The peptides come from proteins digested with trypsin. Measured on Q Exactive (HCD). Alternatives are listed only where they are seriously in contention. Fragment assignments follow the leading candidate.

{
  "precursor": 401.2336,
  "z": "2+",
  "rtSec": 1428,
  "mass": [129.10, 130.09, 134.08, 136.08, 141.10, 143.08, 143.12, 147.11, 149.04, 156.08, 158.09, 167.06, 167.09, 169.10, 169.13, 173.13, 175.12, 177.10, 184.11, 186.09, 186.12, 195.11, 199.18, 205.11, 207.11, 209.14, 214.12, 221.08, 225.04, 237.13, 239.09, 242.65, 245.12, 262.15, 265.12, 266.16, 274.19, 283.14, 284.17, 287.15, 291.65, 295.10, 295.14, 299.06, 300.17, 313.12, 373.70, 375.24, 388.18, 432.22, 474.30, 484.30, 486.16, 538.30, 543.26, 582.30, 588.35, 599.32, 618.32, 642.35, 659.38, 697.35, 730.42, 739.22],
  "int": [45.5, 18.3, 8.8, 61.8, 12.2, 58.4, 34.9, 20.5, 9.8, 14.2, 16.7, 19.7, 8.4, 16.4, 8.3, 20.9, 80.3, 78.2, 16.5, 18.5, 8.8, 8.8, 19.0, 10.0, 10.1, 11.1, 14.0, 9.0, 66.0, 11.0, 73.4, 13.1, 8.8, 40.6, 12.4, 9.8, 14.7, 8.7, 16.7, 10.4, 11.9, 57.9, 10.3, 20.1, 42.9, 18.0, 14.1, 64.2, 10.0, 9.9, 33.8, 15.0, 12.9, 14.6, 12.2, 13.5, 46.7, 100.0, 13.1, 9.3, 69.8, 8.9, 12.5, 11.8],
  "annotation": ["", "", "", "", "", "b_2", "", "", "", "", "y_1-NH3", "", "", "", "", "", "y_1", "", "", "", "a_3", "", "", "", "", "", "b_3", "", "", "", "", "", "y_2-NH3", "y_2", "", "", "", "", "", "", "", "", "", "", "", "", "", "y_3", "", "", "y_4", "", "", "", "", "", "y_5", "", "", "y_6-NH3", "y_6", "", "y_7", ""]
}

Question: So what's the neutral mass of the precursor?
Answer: 800.453 Da [(m/z − 1.00728) × 2].

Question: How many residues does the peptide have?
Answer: A total of 8 residues.

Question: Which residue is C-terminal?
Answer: It is arginine (R).

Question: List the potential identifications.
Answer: AAANVISR - confident

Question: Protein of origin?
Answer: Ribokinase (RBKS, Q9H477), residues 138 to 145.

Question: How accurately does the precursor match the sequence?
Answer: Theoretical m/z = 401.2325, thus error = +2.7 ppm.